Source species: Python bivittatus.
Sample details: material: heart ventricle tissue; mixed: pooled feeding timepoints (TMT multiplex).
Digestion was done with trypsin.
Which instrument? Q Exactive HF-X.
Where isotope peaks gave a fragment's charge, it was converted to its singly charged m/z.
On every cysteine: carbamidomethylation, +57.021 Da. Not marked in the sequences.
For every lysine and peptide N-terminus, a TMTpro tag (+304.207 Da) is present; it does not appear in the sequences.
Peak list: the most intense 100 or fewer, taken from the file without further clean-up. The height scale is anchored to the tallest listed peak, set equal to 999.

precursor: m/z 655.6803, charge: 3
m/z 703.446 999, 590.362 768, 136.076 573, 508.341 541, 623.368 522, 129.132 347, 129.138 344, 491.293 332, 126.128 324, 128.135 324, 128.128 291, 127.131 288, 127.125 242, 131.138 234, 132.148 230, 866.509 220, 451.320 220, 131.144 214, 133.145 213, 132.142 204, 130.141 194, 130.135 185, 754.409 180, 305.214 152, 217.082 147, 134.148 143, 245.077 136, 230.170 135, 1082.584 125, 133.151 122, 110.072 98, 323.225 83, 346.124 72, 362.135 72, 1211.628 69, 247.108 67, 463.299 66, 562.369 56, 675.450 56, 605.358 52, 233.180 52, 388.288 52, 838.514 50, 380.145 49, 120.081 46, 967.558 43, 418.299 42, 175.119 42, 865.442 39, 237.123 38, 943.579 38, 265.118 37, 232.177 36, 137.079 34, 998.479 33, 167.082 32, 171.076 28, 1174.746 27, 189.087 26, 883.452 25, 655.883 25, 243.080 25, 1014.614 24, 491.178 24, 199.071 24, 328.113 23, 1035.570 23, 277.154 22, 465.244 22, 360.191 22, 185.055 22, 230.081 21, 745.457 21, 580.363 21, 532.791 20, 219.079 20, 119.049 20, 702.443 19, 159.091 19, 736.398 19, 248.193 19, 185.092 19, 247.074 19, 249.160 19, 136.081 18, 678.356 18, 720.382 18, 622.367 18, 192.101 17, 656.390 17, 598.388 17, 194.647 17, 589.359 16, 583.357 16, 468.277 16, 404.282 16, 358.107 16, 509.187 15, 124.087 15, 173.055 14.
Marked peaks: 451.320 y1, 508.341 y2, 623.368 y3, 754.409 y4, 883.452 y5, 998.479 y6, 491.293 b1, 590.362 b2, 703.446 b3, 866.509 b4, 967.558 b5, 1082.584 b6, 1211.628 b7, 605.358 y3-H2O, 736.398 y4-H2O, 865.442 y5-H2O, 463.299 a1, 562.369 a2, 675.450 a3, 838.514 a4, 173.055 int(N[+0.9840]G), 189.087 int(TD-CO), 199.071 int(TD-H2O), 217.082 int(TD), 219.079 int(MN[+0.9840]-CO), 237.123 int(YT-CO), 245.077 int(DE), 247.074 int(MN[+0.9840]), 247.108 int(YT-H2O), 249.160 int(IY-CO), 265.118 int(YT), 277.154 int(IY), 328.113 int(TDE-H2O), 346.124 int(TDE), 362.135 int(YTD-H2O), 380.145 int(YTD), 509.187 int(YTDE), 136.076 Y immonium, 159.091 W immonium, 305.214 intact tag, 126.128 tag reporter, 127.125 tag reporter, 127.131 tag reporter, 128.128 tag reporter, 128.135 tag reporter, 129.132 tag reporter, 129.138 tag reporter, 130.135 tag reporter, 130.141 tag reporter, 131.138 tag reporter, 131.144 tag reporter, 132.142 tag reporter, 132.148 tag reporter, 133.145 tag reporter, 133.151 tag reporter, 134.148 tag reporter, 137.079 Y immonium iso1
Best candidate: WVIYTDEMN[+0.9840]GK
Estimated probability: 99%
Modified residues: deamidation on N9 | Error: -1.0 ppm | Share of listed intensity explained: 88% | Cleavages seen: 10 of 10 | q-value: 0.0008 | Neutral mass: 1964.019 Da